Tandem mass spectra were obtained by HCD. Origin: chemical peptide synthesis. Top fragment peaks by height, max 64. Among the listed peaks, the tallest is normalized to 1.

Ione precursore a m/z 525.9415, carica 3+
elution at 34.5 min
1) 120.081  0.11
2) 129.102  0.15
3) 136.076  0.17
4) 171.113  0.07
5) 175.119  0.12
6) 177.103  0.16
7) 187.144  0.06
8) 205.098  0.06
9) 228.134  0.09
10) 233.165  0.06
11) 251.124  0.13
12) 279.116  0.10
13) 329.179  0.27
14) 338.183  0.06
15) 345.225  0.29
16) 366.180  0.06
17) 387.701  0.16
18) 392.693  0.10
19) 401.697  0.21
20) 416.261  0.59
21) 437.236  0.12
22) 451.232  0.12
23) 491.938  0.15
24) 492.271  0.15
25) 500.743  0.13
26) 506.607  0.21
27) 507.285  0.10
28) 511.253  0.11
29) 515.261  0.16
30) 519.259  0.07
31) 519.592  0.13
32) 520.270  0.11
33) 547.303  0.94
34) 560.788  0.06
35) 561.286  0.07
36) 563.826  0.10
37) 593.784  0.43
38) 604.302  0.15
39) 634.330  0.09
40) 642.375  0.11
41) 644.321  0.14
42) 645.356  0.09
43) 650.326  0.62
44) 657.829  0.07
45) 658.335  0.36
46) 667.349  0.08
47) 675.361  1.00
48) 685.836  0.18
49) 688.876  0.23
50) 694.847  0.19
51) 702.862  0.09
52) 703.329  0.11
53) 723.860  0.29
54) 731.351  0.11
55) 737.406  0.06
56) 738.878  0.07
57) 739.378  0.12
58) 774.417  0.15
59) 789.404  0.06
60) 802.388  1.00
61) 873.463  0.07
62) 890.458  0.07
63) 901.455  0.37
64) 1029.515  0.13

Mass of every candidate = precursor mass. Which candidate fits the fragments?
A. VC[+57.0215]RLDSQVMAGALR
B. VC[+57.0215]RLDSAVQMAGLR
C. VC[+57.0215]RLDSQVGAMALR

VC[+57.0215]RLDSAVQMAGLR, option B. Matches (b and y ions) = 6 for A, 16 for B and 5 for C.

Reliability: 99%
Ions assigned:
* 171.113 = int(AV)
* 175.119 = y1
* 228.134 = int(VQ)
* 338.183 = y6^2+
* 345.225 = y3
* 366.180 = b6^2+
* 392.693 = b7-18^2+
* 401.697 = b7^2+
* 416.261 = y4
* 451.232 = b8^2+
* 515.261 = b9^2+
* 520.270 = precursor-17^3+
* 547.303 = y5
* 644.321 = b5
* 658.335 = y6-17
* 675.361 = y6
* 731.351 = b6
* 738.878 = y13^2+
* 739.378 = y13^2+ isotope
* 802.388 = b7
* 873.463 = a8
* 901.455 = b8
* 1029.515 = b9